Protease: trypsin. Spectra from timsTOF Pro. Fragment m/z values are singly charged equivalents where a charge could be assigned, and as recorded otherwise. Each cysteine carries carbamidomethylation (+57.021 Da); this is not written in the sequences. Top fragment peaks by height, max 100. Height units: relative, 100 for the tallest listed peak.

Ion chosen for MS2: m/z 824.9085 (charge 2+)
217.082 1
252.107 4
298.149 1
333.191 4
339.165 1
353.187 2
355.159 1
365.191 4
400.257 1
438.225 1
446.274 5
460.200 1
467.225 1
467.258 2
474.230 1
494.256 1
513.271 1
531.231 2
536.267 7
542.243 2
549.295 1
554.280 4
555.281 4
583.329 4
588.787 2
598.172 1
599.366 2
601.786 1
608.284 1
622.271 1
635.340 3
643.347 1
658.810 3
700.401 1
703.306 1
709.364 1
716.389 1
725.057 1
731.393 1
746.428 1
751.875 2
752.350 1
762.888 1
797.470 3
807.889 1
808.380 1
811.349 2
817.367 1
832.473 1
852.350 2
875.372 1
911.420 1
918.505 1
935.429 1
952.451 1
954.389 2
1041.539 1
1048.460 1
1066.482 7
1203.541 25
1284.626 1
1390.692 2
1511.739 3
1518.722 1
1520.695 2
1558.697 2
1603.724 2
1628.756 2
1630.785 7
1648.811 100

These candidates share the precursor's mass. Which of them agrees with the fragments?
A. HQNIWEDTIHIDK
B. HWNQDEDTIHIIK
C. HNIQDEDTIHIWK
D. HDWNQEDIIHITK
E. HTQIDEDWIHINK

HNIQDEDTIHIWK, labeled C. Matched fragment ions of the b and y series: 3 for A, 1 for B, 14 for C, 1 for D and 1 for E.

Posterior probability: 99%
Annotation:
b_2: 252.107
y_2: 333.191
b_3: 365.191
y_3: 446.274
int(DTIH): 467.225
y_4: 583.329
b_5: 608.284
b_11++: 658.810
y_6: 797.470
b_7: 852.350
y_8: 1041.539
b_9-H2O: 1048.460
b_9: 1066.482
b_10: 1203.541
y_10: 1284.626
y_12: 1511.739
precursor: 1648.811